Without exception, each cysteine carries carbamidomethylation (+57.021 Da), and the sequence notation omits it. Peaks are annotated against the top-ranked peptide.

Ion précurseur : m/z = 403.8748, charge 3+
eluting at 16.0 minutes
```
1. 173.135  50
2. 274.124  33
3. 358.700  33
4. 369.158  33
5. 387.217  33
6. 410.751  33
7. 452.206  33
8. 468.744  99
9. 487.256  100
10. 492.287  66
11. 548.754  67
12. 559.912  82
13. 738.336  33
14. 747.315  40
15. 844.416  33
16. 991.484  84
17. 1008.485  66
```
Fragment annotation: b2 = 274.124; y7 2+ = 358.700; y8 2+ = 387.217; y9 2+ = 468.744; y5 = 487.256; y10 2+ = 548.754
Rank 1: ICYGTKPGASR
Estimated confidence: 0.99
Alternatives: none close
PTMs: only the fixed ones
Monoisotopic mass: 1208.5972 Da
Error: +4.4 ppm
Share of listed intensity explained: 40%
Source protein: ELMO domain-containing protein 1 (Elmod1, Q3V1U8)
Location: 40-50
Protein's organism: Mus musculus
Precursor neutral mass: 1208.603 Da
Residues the ladder does not order: T5-K6, P7-R11

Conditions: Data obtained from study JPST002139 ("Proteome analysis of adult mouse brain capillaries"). Organism: Mus musculus. Sample details: time: adult. Digest: trypsin. The spectra were recorded on TripleTOF 5600.